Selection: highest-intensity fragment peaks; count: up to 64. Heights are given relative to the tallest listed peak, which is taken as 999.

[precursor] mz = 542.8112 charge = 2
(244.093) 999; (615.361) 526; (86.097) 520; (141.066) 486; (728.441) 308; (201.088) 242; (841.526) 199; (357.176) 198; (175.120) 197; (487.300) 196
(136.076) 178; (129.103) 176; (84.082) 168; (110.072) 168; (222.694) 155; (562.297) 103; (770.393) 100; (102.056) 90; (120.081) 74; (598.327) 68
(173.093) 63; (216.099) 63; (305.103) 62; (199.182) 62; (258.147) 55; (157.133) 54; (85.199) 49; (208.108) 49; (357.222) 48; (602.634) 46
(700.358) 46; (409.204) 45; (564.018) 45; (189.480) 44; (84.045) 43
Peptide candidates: {"AD(cam)LIQAAVAR": "40%", "(cam)-ADLIQAAVAR": "30%", "anything else": "30%"}
Positional isomers that this scan does not fully resolve.
Peak identities, assuming the first: 175.120 y1; 487.300 y5; 615.361 y6; 728.441 y7; 841.526 y8; 244.093 b2; 357.176 b3; 598.327 b5; 216.099 a2; 84.045 immonium Q-NH3; 86.097 immonium L/I

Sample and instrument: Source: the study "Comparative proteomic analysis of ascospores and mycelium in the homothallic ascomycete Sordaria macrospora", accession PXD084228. Sample: Sordaria macrospora. Sample conditions: genotype: wild type; medium: SWG medium. Protease used: trypsin. Mass spectrometer: Q Exactive HF. Fragmentation method: HCD.